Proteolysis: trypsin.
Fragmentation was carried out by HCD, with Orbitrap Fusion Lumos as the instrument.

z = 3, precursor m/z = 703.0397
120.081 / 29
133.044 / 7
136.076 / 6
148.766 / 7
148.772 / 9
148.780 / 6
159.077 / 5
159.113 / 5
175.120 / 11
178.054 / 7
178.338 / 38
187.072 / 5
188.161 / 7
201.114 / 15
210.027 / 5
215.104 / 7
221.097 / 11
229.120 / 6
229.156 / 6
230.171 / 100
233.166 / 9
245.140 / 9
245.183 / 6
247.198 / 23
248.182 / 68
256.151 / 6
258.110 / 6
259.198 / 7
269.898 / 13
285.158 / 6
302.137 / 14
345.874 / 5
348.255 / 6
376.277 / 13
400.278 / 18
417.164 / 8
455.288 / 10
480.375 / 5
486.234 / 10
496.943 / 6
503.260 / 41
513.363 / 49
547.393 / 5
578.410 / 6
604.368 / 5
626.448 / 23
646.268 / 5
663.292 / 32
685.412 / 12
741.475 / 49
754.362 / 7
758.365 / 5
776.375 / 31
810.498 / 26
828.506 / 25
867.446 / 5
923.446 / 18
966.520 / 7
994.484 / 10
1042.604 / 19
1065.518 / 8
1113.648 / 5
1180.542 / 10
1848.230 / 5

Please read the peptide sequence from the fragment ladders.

The precursor appears at m/z 703.0397 with charge 3+; its neutral mass is 2106.097 Da.

y ions in order from the C-terminus, measured from water plus a proton (19.018):
y1 175.120: +156.102 = R
y(n) 503.260: +328.140 = an unresolved gap
y(n) 663.292: +160.032 = C(+57.02)
y(n) 776.375: +113.083 = L/I
y(n) 923.446: +147.071 = F
y(n) 994.484: +71.038 = A
y(n) 1065.518: +71.034 = A
y(n) 1180.542: +115.024 = D
Subtracting the last y ion from MH+: 926.56 = an unresolved gap

Beginning at a proton (1.007), read the b ions from the N-terminus:
b2 400.278: +399.271 = a gap, perhaps A + V, or G + L/I, after taking off the terminal +229.16
b3 513.363: +113.085 = L/I
b4 626.448: +113.085 = L/I
b5 741.475: +115.027 = D
b6 828.506: +87.031 = S
b8 1042.604: +214.098 = a gap, perhaps D + V
b9 1113.648: +71.044 = A

The complement of y 1180.542 lies 99.06 from b 828.506: V

Sequence with mass gaps: {399.271}LLDSVDAAFLC(cam){328.140}R. L is written for L/I.

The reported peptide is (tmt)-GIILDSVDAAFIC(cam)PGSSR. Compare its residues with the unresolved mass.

(tmt)-GI accounts for the 399.271 gap (calc. 399.268).
PGSS accounts for the 328.140 gap (calc. 328.138).
Whole peptide: calculated 2106.098 Da, measured 2106.097.

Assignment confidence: near certain, 99%
Fragment annotation: 230.171 [intact tag], 513.363 [b3], 741.475 [b5], 503.260 [y5], 663.292 [y6], 776.375 [y7], 120.081 [imm F], 810.498 [b6-H2O], 828.506 [b6], 626.448 [b4], 1042.604 [b8], 923.446 [y8], 400.278 [b2], 302.137 [DSV internal], 175.120 [y1], 455.288 [IILD internal], 994.484 [y9], 1180.542 [y11], 486.234 [y5-NH3], 1065.518 [y10], 417.164 [DSVD internal], 215.104 [VD internal], 259.198 [a1], 133.044 [imm C(cam)], 258.110 [DAA internal], 229.120 [LD internal], 1113.648 [b9], 758.365 [y7-H2O], 187.072 [DA internal], 159.077 [DA-CO internal], 646.268 [y6-NH3]